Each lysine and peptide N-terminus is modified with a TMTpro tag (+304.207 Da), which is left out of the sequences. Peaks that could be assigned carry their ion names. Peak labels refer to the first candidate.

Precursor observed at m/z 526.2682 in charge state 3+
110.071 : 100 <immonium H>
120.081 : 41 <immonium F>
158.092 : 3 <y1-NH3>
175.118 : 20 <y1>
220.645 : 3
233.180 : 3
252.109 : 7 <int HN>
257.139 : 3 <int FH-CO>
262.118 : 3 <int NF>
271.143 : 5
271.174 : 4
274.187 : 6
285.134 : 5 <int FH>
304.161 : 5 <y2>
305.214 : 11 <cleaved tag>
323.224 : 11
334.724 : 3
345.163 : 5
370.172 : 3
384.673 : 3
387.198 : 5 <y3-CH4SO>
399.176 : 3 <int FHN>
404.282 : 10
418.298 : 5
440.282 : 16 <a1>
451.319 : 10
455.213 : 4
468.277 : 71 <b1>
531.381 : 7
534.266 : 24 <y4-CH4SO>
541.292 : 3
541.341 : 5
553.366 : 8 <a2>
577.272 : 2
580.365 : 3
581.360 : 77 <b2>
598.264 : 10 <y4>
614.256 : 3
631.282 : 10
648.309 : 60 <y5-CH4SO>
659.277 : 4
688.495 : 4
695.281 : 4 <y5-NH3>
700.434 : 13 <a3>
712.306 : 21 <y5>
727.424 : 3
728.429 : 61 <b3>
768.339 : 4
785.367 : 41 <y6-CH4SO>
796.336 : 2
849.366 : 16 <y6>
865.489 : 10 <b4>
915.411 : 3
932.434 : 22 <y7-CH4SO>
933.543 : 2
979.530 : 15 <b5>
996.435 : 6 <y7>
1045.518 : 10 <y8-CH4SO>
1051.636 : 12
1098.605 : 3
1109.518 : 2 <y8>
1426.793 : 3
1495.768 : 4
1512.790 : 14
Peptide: YIFHNFM(+15.99)ER (99%)
PTMs: oxidation on M7
Chemical formula: C67[13C]7H106N16[15N]2O18S
Monoisotopic mass: 1575.7829 Da
Protein's organism: Mus musculus
Precursor neutral mass: 1575.783 Da
Stretches of unproven order: F6-M7

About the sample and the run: Derived from Mus musculus. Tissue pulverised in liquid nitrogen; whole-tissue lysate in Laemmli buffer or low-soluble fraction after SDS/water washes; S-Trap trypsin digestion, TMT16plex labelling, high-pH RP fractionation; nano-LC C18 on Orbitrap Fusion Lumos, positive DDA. Recorded for this sample: strain: C57BL/6J; genotype: wild type; mixed in run: ages 6, 15, 24 and 30 months. Cleavage enzyme: trypsin. Note that the instrument was Orbitrap Fusion Lumos.